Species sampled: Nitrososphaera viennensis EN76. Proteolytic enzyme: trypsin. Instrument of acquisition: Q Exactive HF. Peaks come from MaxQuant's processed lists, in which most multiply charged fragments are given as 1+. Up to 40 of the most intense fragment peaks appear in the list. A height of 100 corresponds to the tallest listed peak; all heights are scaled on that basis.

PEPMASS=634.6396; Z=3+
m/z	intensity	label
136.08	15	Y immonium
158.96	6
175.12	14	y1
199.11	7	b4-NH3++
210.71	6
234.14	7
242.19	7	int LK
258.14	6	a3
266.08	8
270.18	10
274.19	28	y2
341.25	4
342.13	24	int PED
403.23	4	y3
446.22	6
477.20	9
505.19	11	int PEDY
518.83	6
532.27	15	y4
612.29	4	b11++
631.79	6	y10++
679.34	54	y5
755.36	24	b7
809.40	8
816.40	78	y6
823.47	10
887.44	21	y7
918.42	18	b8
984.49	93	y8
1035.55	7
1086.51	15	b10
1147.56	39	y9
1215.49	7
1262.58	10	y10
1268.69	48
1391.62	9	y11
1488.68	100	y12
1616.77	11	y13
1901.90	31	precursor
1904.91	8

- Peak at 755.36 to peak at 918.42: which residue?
  The distance between the peaks is 163.06, which fits the residue mass of tyrosine (Y), 163.06.

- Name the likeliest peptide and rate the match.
  N[Deamidated]GLKPEDYPAHFEEVR
Confidence: 95%

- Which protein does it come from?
  Large ribosomal subunit protein uL18 (rpl18p, A0A060HR24), residues 167 to 182.